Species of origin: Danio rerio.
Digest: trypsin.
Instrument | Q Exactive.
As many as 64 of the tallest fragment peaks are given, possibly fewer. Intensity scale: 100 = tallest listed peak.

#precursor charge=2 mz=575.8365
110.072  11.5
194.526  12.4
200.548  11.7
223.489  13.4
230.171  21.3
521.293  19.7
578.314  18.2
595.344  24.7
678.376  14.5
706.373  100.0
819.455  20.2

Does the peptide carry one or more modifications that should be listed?
Yes. The peptide carries the following: a TMT 6/10/11-plex tag on the N-terminus.

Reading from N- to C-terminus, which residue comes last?
Leucine or isoleucine, symbol L/I.

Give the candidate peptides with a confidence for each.
[TMT6plex]-YQGQLVTL
P(correct): 98%

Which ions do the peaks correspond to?
b4 at 706.373, cleaved tag at 230.171, b5 at 819.455, b2 at 521.293, b3 at 578.314, a4 at 678.376

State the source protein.
Epiplakin isoform X1 (eppk1, A0AC58HX54), residues 2114 to 2121.

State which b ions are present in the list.
b2, b3, b4 and b5.

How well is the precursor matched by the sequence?
Referenced to the computed m/z of 575.8371, the error is -1.1 ppm.

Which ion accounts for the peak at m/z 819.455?
The signal at m/z 819.455 is annotated b5: the first 5 residues (YQGQL), charge 1+.